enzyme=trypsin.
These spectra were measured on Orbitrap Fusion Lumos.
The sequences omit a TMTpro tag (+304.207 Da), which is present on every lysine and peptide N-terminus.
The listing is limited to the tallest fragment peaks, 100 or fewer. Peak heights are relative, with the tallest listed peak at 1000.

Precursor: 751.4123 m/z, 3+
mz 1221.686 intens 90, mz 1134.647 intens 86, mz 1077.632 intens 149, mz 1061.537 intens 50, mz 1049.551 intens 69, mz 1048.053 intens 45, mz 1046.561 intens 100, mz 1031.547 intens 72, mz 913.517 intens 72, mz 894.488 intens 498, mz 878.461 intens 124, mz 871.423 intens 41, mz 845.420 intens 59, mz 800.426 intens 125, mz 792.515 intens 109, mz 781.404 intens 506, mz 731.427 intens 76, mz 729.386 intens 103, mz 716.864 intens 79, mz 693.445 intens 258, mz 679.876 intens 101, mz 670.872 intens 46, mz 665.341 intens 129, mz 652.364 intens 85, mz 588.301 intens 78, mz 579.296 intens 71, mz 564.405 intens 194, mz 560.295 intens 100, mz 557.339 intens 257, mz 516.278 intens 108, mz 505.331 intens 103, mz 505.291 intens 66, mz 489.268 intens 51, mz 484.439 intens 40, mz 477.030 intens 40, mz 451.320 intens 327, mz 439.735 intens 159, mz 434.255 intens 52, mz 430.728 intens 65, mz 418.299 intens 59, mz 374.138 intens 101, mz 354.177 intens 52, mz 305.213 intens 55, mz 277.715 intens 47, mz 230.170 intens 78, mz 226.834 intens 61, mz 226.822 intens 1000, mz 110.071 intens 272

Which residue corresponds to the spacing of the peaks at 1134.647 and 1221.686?
The step is 87.039; serine (S) has residue mass 87.032 and matches it.

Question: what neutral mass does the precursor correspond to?
Computed: 2251.215 Da. Method: (m/z − 1.00728) × 3.

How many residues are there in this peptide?
Residues: 15.

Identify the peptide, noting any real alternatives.
EAFELHSGPGMVEIK, 99%

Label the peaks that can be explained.
781.404 is b4+ | 894.488 is b5+ | 451.320 is y1+ | 110.071 is imm. H | 693.445 is y3+ | 564.405 is y2+ | 1077.632 is y7+ | 665.341 is b10++ | 792.515 is y4+ | 516.278 is b6++ | 679.876 is y10++ | 1221.686 is y9+ | 1134.647 is y8+ | 652.364 is b3+ | 588.301 is b8++ | 1031.547 is b6+ | 579.296 is b8-H2O++ | 505.291 is b2+ | 305.213 is tag ion | 434.255 is b1+ | 670.872 is y10-H2O++

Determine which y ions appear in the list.
y1, y2, y3, y4, y7, y8, y9 and y10.